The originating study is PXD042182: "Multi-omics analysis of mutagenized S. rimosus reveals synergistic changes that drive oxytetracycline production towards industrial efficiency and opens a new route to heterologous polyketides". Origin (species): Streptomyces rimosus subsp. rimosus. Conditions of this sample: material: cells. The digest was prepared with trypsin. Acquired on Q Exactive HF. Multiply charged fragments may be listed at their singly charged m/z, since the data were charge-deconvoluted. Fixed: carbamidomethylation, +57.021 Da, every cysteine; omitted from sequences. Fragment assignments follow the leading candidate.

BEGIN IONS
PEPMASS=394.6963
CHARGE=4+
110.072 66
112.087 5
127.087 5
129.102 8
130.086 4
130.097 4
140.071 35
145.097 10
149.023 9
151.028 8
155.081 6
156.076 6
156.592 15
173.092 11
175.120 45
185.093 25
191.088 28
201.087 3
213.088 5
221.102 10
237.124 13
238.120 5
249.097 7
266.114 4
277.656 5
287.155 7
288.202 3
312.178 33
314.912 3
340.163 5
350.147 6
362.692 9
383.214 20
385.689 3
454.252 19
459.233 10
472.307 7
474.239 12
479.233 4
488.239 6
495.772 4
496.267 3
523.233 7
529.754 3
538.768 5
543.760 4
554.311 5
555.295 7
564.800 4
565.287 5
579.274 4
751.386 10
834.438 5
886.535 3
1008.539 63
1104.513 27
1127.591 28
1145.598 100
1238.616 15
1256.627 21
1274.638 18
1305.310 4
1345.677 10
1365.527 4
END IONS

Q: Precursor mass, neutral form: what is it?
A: Take the m/z, subtract 1.00728, multiply what remains by 4, and you get 1574.756 Da.

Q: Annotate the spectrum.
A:
m/z 175.120: y1 +R
m/z 312.178: y2 +H
m/z 156.592: y2++
m/z 383.214: y3 +A
m/z 454.252: y4 +A
m/z 751.386: y7 +PAE
m/z 1008.539: y9 +TR
m/z 1145.598: y10 +H
m/z 1274.638: y11 +E
m/z 1345.677: y12 +A
m/z 565.287: y5-H2O
m/z 495.772: y9-H2O++
m/z 1127.591: y10-H2O
m/z 1256.627: y11-H2O
m/z 213.088: b2-H2O
m/z 488.239: b9-H2O++
m/z 1104.513: b10-H2O
m/z 145.097: internal-TA-CO
m/z 155.081: internal-TA-H2O
m/z 173.092: internal-TA
m/z 201.087: internal-AE
m/z 110.072: H immonium
m/z 112.087: R-NH3 immonium

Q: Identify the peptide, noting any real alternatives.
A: ETAEHTRPAEAAHR, 99%

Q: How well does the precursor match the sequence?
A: Calculated m/z: 394.6960; error: +0.7 ppm.

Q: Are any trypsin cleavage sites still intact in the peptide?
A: Count: 0.

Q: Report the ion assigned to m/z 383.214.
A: Identity of m/z 383.214: y3 - the last 3 residues (AHR), charge 1+.

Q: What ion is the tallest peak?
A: Peak m/z 1145.598 -> y10: the last 10 residues (HTRPAEAAHR), charge 1+.